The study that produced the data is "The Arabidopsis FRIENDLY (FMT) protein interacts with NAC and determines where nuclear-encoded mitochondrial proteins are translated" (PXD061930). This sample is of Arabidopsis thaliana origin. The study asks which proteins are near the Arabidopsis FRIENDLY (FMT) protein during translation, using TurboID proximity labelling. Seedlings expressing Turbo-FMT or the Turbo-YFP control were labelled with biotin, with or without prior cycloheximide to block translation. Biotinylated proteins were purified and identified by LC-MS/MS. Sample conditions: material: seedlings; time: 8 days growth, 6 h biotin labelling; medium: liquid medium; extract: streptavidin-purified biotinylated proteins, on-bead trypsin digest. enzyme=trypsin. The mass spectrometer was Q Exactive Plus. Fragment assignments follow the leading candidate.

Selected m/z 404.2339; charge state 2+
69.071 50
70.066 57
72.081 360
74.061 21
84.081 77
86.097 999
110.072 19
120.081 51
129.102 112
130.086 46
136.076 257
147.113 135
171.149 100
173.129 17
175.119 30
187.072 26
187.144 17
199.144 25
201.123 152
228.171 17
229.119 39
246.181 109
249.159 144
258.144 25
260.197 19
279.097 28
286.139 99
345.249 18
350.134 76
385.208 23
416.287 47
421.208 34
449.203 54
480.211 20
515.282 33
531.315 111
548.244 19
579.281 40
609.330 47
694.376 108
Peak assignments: 147.113 is y1+ | 246.181 is y2+ | 345.249 is y3+ | 416.287 is y4+ | 531.315 is y5+ | 694.376 is y6+ | 129.102 is y1-H2O+ | 130.086 is y1-NH3+ | 228.171 is y2-H2O+ | 249.159 is a2+ | 171.149 is VV-CO internal | 187.072 is DA internal | 199.144 is VV internal | 279.097 is YD internal | 286.139 is DAV internal | 350.134 is YDA internal | 385.208 is DAVV internal | 449.203 is YDAV internal | 72.081 is imm(V) | 84.081 is imm(K-NH3) | 86.097 is imm(L/I) | 136.076 is imm(Y)
Match: IYDAVVK, almost certain, 99%
Mods: none
Elemental formula: C38H62N8O11
Calculated monoisotopic mass: 806.4538 Da
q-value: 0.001
From protein: Probable disease resistance protein At5g45490 (At5g45490, Q9FHI7)